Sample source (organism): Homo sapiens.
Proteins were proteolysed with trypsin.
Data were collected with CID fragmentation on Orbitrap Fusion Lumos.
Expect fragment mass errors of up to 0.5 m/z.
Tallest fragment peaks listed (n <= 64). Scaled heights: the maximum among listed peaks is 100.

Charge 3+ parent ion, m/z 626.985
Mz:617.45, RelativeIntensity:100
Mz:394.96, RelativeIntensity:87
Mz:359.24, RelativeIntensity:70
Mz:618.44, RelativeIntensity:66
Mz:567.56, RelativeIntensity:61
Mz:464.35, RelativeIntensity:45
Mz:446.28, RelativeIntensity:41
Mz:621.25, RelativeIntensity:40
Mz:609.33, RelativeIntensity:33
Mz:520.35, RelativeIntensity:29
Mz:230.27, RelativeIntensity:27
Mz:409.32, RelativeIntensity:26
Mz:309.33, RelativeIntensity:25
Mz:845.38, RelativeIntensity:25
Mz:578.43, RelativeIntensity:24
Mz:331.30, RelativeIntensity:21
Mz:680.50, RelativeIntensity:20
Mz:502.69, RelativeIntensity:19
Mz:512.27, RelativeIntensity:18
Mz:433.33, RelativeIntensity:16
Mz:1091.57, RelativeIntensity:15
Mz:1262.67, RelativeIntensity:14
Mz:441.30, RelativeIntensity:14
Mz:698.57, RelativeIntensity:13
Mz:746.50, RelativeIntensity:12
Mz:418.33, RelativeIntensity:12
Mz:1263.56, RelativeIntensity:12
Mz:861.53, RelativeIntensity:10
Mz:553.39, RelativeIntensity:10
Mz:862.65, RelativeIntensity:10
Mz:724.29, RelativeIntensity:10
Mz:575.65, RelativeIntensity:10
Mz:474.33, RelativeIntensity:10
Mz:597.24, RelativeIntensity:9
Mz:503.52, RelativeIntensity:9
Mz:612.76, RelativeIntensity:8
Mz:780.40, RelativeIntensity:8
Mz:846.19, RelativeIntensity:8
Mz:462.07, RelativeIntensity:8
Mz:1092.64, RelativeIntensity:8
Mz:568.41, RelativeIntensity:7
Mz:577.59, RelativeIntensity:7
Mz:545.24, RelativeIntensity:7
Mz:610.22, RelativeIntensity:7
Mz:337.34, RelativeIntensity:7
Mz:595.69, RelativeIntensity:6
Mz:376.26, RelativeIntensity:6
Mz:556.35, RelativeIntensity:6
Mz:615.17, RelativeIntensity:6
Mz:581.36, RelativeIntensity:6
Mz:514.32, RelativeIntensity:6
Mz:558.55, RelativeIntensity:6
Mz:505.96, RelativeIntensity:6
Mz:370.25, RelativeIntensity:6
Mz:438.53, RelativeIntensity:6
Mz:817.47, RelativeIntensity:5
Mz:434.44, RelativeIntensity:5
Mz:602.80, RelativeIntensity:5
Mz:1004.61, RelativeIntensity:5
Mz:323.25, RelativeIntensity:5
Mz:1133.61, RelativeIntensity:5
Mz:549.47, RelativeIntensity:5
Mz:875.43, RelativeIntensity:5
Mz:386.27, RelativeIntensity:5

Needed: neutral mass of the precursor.
The value is 1877.933 Da, the product of (m/z − 1.00728) and 3.

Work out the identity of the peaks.
376.26: y1; 433.33: y2; 520.35: y3; 617.45: y4; 309.33: y4++; 746.50: y5; 1091.57: y8; 386.27: b1; 337.34: b4++; 394.96: b5++; 1133.61: b8; 567.56: b8++; 1262.67: b9; 680.50: b10++; 724.29: b11++; 359.24: y1-NH3; 502.69: b7++ or y7++; 621.25: parent-H2O+++; 434.44: y2 isotope; 1092.64: y8 isotope; 1263.56: b9 isotope

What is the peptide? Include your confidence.
[TMT6plex]-RASEDSEEEPSGK[TMT6plex] (0.99)

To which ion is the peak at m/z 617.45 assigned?
The peak at m/z 617.45 comes from y4, that is, the last 4 residues (PSGK), charge 1+.

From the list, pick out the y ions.
y1, y2, y3, y4, y5 and y8.

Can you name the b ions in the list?
b1, b4, b5, b8, b9, b10 and b11.

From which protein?
MICAL-like protein 2 (MICALL2, Q8IY33), residues 120 to 132.